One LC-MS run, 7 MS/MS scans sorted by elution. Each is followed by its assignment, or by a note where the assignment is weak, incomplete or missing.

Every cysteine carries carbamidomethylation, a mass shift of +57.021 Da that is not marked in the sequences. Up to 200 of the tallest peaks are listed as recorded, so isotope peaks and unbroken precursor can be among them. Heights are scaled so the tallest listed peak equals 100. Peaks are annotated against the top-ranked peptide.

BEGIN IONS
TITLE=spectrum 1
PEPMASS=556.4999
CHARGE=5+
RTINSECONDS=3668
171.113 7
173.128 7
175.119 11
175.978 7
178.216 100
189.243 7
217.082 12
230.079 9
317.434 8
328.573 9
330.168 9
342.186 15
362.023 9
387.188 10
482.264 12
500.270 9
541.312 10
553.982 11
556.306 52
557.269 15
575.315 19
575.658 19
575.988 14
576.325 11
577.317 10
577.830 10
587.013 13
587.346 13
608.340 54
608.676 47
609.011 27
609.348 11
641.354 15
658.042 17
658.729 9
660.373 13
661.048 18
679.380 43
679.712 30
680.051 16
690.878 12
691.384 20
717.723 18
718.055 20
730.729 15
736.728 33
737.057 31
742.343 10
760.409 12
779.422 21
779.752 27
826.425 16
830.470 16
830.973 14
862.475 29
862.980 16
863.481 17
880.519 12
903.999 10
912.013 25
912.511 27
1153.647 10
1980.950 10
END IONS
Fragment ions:
LG internal: 171.113
a2: 173.128
y1: 175.119
SE internal: 217.082
GN[+0.9840]G internal: 230.079
b3: 330.168
SELG internal: 387.188
b5-18: 482.264
b5: 500.270
y14(3+): 575.315
y10(2+): 577.317
y15(3+): 608.340
y15(3+) 13C: 608.676
y15(3+) 13C2: 609.011
y11-64(2+): 609.348
y11(2+): 641.354
y17(3+): 660.373
y18(3+): 679.380
y18(3+) 13C: 679.712
y18(3+) 13C2: 680.051
y12(2+): 690.878
y12(2+) 13C: 691.384
y19(3+): 717.723
y19(3+) 13C: 718.055
y20(3+): 736.728
y20(3+) 13C: 737.057
y21(3+): 760.409
y22(3+): 779.422
y22(3+) 13C: 779.752
y14(2+): 862.475
y14(2+) 13C: 862.980
y14(2+) 13C2: 863.481
y15(2+): 912.013
y15(2+) 13C: 912.511
y10: 1153.647
What it could be:
- ISELGAGN[+0.9840]GGVVTK[+114.0429]VQHRPSGLIM[+15.9949]AR (prob. 0.90)
Calculated monoisotopic mass: 2777.4606 Da; Intensity explained: 59%; Species: Homo sapiens

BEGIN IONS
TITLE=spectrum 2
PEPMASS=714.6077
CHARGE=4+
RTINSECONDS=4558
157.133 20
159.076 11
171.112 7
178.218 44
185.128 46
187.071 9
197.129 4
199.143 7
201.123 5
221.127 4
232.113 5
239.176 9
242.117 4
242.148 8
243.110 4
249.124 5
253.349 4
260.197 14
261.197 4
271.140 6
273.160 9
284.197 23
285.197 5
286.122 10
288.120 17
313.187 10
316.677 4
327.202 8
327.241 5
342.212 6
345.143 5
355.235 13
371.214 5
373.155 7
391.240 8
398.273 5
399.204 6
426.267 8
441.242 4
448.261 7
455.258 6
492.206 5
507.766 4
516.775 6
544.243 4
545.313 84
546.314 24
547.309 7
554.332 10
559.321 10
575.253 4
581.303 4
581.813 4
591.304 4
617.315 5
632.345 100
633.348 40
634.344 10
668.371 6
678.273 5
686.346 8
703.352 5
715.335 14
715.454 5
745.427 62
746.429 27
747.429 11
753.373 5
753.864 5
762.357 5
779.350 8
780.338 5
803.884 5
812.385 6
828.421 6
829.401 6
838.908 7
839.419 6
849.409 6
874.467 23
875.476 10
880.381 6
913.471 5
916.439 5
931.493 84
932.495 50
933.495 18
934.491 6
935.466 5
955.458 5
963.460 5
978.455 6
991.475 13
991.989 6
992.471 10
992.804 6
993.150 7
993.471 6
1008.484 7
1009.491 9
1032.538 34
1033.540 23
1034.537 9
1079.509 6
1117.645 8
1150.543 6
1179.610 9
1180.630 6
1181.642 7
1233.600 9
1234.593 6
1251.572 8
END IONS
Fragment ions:
a2: 157.133
TG internal: 159.076
AV internal: 171.112
b2: 185.128
GE internal: 187.071
VT internal: 201.123
FT-28 internal: 221.127
AVA internal: 242.148
QN internal: 243.110
FT internal: 249.124
y2: 260.197
AAQ internal: 271.140
y5(2+): 273.160
b3: 284.197
b3 13C: 285.197
PGM internal: 286.122
TGE internal: 288.120
AVAA internal: 313.187
y6(2+): 316.677
a4: 327.241
K[+114.0429]V internal: 342.212
TN[+0.9840]GA internal: 345.143
b4: 355.235
SPGM internal: 373.155
y3: 391.240
PGMI internal: 399.204
b5: 426.267
y4: 448.261
y10-18(2+): 507.766
y10(2+): 516.775
y5: 545.313
y5 13C: 546.314
b6: 554.332
y11-18(2+): 581.303
b10(2+): 617.315
y6: 632.345
y6 13C: 633.348
b7: 668.371
y7: 745.427
y7 13C: 746.429
y7 13C2: 747.429
y15-18(2+): 753.373
y15-17(2+): 753.864
b15(2+): 838.908
y8: 874.467
y8 13C: 875.476
y9-18: 913.471
y9: 931.493
y9 13C: 932.495
y9 13C2: 933.495
y9 13C3: 934.491
b9: 991.475
b9 13C: 992.471
b9 13C2: 993.471
y10: 1032.538
y10 13C: 1033.540
y10 13C2: 1034.537
y11: 1179.610
b10: 1233.600
What it could be:
- IAVAAQNCYK[+114.0429]VTN[+0.9840]GAFTGEISPGMIK (prob. 0.90)
Calculated monoisotopic mass: 2854.3994 Da; Intensity explained: 73%; Species: Homo sapiens

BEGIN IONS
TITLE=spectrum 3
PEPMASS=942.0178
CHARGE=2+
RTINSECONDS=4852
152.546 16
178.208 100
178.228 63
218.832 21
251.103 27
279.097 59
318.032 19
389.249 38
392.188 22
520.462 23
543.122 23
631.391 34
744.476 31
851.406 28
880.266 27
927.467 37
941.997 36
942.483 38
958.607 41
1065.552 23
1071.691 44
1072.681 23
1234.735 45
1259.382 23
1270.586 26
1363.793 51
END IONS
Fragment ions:
a2: 251.103
b2: 279.097
y2: 389.249
b3: 392.188
y3: 631.391
y4: 744.476
y6: 958.607
y7: 1071.691
y8: 1234.735
y9: 1363.793
What it could be:
- DYIQEYLTLLK[+114.0429]K[+114.0429]K (prob. 0.85)
- DYIQEYLTLLK[+114.0429]KK[+114.0429] (prob. 0.05)
Calculated monoisotopic mass: 1882.0200 Da; Intensity explained: 43%; Species: Homo sapiens

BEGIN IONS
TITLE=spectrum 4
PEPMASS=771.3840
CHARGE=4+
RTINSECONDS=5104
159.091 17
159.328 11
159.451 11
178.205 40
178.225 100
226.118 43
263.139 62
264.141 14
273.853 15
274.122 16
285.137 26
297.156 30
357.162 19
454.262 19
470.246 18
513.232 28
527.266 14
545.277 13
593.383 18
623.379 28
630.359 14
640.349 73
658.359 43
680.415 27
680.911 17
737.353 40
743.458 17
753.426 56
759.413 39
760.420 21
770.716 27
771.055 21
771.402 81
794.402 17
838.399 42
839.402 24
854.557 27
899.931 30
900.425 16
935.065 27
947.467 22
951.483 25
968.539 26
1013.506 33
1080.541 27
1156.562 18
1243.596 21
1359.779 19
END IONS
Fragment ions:
b2: 274.122
PQA internal: 297.156
b4-18: 470.246
PQATD internal: 513.232
b6-18: 640.349
b6: 658.359
y6: 737.353
y7: 838.399
y7 13C: 839.402
y14(2+): 899.931
y14(2+) 13C: 900.425
y8: 951.483
y10: 1243.596
What it could be:
- LCLTLGIPQATDPDK[+114.0429]TYELTTDNM[+15.9949]LK isolated at M+1 (prob. 0.85)
Calculated monoisotopic mass: 3080.5046 Da; Intensity explained: 29%; Species: Homo sapiens

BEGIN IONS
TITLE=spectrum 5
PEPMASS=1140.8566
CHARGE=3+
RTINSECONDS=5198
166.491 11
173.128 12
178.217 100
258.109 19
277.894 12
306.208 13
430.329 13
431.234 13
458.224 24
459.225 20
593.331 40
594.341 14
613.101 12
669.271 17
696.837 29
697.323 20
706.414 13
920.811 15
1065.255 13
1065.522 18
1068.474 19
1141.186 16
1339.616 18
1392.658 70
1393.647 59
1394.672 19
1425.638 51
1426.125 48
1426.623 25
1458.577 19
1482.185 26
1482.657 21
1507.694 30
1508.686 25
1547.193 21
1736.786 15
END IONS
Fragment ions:
a2: 173.128
QE internal: 258.109
b4: 458.224
y5: 593.331
y12(2+): 696.837
y6: 706.414
y9: 1065.522
y21(2+): 1339.616
y12: 1392.658
y23(2+): 1425.638
y24(2+): 1482.185
y13: 1507.694
y13 13C: 1508.686
What it could be:
- SLQEIGDK[+114.0429]N[+0.9840]DHWFDIDPTEDEDLPTTFK (prob. 0.55)
- SLQEIGDK[+114.0429]NDHWFDIDPTEDEDLPTTFK isolated at M+1 (prob. 0.35)
Species: Homo sapiens

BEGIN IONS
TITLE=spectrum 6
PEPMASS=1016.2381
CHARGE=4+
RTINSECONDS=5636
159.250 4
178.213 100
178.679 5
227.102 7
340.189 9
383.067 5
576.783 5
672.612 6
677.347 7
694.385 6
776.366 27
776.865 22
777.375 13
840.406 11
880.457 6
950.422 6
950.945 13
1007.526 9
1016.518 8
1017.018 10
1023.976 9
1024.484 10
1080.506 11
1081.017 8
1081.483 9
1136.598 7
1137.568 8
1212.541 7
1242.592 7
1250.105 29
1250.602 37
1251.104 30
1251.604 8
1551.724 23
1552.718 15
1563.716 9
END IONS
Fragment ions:
PE internal: 227.102
PEI internal: 340.189
y5: 677.347
b6-18: 694.385
y11(2+): 776.366
y11(2+) 13C: 776.865
y6: 840.406
y15(2+): 950.422
y16(2+): 1023.976
y16(2+) 13C: 1024.484
y17(2+): 1080.506
y17(2+) 13C: 1081.017
y9: 1212.541
y20(2+): 1250.105
y20(2+) 13C: 1250.602
y20(2+) 13C2: 1251.104
y20(2+) 13C3: 1251.604
y11: 1551.724
y11 13C: 1552.718
b13: 1563.716
What it could be:
- QILQQTFFEGDQQPEIIFGSGFPK[+114.0429]DQEYTQLCR (prob. 0.90)
Calculated monoisotopic mass: 4060.9265 Da; Intensity explained: 58%; Species: Homo sapiens; Termini: one end was not made by the enzyme

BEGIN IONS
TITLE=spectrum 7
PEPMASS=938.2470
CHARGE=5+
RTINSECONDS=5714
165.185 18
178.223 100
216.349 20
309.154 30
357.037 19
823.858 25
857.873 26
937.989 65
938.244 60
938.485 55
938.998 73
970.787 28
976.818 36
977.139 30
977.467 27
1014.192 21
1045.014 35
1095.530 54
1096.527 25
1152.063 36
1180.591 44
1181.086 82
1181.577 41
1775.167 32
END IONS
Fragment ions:
PPN internal: 309.154
b14(2+): 823.858
y16(2+): 1045.014
y17(2+): 1095.530
y18(2+): 1152.063
y19(2+): 1180.591
y19(2+) 13C: 1181.086
y19(2+) 13C2: 1181.577
What it could be:
- LCSEMEELAEHGIFLPPNMQGLTDDQIEELK[+114.0429]LKDEWGEK isolated at M+1 (prob. 0.20)
- LCSEMEELAEHGIFLPPNMQGLTDDQIEELKLKDEWGEK[+114.0429] isolated at M+1 (prob. 0.20)
- LCSEMEELAEHGIFLPPNMQGLTDDQIEELKLK[+114.0429]DEWGEK isolated at M+1 (prob. 0.20)

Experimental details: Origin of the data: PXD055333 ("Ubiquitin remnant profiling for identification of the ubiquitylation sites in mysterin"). The sample comes from Homo sapiens. Sample details: strain: HEK293T; material: cells; genotype: mysterin wild type overexpression; extract: K-ε-GG ubiquitin remnant peptide enrichment. The proteins underwent trypsin digestion. The measurements used Orbitrap Fusion Lumos as the mass spectrometer and HCD for fragmentation.